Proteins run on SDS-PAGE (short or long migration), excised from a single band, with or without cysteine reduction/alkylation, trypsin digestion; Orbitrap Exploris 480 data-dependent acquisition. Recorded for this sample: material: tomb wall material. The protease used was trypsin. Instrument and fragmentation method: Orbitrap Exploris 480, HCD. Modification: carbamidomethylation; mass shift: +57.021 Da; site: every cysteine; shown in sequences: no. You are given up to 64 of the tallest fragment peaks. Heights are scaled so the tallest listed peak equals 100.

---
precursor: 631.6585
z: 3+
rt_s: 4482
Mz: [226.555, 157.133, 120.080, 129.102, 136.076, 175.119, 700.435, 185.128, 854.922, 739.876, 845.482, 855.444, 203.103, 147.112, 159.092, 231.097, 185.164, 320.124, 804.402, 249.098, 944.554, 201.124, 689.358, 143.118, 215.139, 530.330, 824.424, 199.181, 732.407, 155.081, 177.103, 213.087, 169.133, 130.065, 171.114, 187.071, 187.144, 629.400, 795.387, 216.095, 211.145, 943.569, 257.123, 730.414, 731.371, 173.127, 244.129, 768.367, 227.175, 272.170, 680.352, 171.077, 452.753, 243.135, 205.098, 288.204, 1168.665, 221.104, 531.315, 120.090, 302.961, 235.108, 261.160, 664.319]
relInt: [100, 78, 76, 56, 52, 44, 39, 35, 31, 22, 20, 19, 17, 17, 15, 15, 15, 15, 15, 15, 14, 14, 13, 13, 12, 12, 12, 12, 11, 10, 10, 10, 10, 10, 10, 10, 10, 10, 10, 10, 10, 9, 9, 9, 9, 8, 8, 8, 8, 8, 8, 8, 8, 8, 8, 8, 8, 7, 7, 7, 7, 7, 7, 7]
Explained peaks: 175.119 = y1 +R; 288.204 = y2 +L; 530.330 = y4 +EL; 629.400 = y5 +V; 700.435 = y6 +A; 943.569 = y8 +DK; 689.358 = y12²⁺; 739.876 = y13²⁺ +T; 804.402 = y14²⁺ +E; 854.922 = y15²⁺ +T; 185.128 = b2 +AL; 680.352 = y12-H2O²⁺; 731.371 = y13-NH3²⁺; 795.387 = y14-H2O²⁺; 157.133 = a2; 320.124 = int(GDF); 120.080 = imm F
First choice: ALTETDGDFDKAVELLR, almost certain, 99%
PTMs: none
Monoisotopic mass: 1891.9527 Da
Mass error: +0.5 ppm
Cleavages seen: 10 of 16
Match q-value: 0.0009